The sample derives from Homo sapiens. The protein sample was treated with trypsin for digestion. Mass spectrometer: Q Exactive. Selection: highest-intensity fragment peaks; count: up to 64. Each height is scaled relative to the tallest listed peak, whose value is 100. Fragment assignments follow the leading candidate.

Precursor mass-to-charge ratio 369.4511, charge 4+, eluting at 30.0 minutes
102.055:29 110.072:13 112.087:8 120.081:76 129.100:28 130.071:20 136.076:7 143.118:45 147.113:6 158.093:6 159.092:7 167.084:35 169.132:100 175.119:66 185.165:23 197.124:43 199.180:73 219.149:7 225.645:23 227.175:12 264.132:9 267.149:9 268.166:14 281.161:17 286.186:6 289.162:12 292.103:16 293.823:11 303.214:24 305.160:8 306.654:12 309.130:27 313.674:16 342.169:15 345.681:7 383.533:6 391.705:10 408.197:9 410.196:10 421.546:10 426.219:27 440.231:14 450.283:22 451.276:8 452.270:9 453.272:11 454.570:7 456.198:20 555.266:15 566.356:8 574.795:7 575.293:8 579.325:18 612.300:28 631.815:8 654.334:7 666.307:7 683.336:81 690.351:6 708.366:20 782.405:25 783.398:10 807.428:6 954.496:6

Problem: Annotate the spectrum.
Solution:
* 120.08 = imm F
* 175.12 = y1
* 102.06 = imm E
* 303.21 = y2
* 225.65 = y3²⁺
* 185.17 = a2
* 450.28 = y3
* 708.37 = y5
* 456.20 = internal NH[Carbamidomethyl]F
* 579.33 = y4
* 281.16 = y4-H2O²⁺
* 555.27 = internal VNH[Carbamidomethyl]F
* 110.07 = imm H
* 421.55 = y9³⁺
* 408.20 = internal VNH[Carbamidomethyl]
* 631.82 = y9²⁺
* 112.09 = imm R-NH3
* 575.29 = y8²⁺ 13C
* 574.80 = y8²⁺
* 345.68 = y5-H2O²⁺
* 454.57 = y10³⁺
* 807.43 = y6
* 383.53 = y8³⁺
* 158.09 = y1-NH3
* 286.19 = y2-NH3
* 954.50 = y7
* 690.35 = y5-H2O

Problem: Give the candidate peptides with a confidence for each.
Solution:
#1 LVNH[Carbamidomethyl]FVEEFKR, 0.85

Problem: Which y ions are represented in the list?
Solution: y1, y2, y3, y4, y5, y6, y7, y8, y9 and y10.

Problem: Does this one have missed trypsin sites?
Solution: 1, on the C-terminal side of K10.

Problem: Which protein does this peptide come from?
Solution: Heat shock 70 kDa protein 1A (HSPA1A, P0DMV8), residues 237 to 247.